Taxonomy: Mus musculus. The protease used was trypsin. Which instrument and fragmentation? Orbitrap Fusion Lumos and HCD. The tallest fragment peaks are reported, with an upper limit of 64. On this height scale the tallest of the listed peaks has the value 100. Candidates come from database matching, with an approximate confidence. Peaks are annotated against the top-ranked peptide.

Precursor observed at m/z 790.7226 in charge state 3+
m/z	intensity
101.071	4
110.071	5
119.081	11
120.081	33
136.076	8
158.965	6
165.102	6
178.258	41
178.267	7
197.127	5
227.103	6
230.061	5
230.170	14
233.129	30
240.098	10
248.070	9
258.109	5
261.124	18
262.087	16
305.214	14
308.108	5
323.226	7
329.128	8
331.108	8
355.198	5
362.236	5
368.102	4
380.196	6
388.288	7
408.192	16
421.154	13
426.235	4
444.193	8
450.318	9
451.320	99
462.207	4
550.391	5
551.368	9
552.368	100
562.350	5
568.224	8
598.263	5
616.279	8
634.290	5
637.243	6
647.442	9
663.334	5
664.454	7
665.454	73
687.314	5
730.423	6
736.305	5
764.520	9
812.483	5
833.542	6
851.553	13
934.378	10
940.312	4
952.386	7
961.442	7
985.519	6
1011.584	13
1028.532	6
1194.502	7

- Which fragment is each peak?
  y2 at 552.37; y1 at 451.32; y3 at 665.45; imm. F at 120.08; internal PY-CO at 233.13; internal PY at 261.12; internal PYF at 408.19; b2 at 262.09; cleaved tag at 305.21; y6 at 1011.58; internal C(cam)PY at 421.15; y5 at 851.55; b9-H2O at 934.38; y4 at 764.52; internal C(cam)S at 248.07; y3-H2O at 647.44; b6-H2O at 616.28; internal C(cam)PYF at 568.22; b3-H2O at 331.11; imm. Y at 136.08; b4-H2O at 444.19; b9 at 952.39; b11-H2O at 1194.50; y5-H2O at 833.54; b6 at 634.29; internal C(cam)S-H2O at 230.06; internal FC(cam) at 308.11; b7-H2O at 687.31; b4 at 462.21

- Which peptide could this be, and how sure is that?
  TC(cam)SLTAASC(cam)PYFC(cam)SVLTK(tmtpro) (99%)

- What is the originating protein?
  Ribonuclease inhibitor (Rnh1, Q91VI7), residues 317 to 334.